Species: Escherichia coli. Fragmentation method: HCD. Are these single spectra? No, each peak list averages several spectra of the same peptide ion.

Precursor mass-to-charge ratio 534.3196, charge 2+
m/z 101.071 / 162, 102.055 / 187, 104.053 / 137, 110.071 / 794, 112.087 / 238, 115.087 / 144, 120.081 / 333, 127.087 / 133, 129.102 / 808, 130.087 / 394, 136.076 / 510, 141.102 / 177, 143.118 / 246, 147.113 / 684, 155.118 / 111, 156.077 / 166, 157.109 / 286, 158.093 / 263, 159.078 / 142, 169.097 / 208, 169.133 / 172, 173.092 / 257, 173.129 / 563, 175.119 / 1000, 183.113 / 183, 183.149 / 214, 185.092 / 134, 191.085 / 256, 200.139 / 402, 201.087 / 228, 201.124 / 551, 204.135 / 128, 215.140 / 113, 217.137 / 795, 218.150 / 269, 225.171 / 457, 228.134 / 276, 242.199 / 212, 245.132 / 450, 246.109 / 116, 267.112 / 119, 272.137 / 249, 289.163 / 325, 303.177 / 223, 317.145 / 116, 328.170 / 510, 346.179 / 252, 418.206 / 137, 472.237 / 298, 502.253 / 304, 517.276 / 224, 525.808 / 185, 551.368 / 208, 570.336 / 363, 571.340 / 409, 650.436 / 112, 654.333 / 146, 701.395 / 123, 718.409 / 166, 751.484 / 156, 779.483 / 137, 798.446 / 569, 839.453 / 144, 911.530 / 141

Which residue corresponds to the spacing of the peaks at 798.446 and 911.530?
Gap 113.084: leucine or isoleucine (L/I), residue mass 113.084.

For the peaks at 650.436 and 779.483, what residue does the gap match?
Gap: 129.047 | Match: glutamate (E) | Residue mass: 129.043

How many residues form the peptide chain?
It contains 9 residues.

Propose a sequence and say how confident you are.
RIPALVENR, probability 0.99

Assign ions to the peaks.
m/z 175.119: y1
m/z 289.163: y2
m/z 418.206: y3
m/z 517.276: y4
m/z 701.395: y6
m/z 798.446: y7
m/z 911.530: y8
m/z 551.368: b5
m/z 650.436: b6
m/z 779.483: b7
m/z 157.109: y1-H2O
m/z 158.093: y1-NH3
m/z 272.137: y2-NH3
m/z 242.199: a2
m/z 751.484: a7
m/z 525.808: prec-NH3²⁺
m/z 102.055: immonium E
m/z 112.087: immonium R-NH3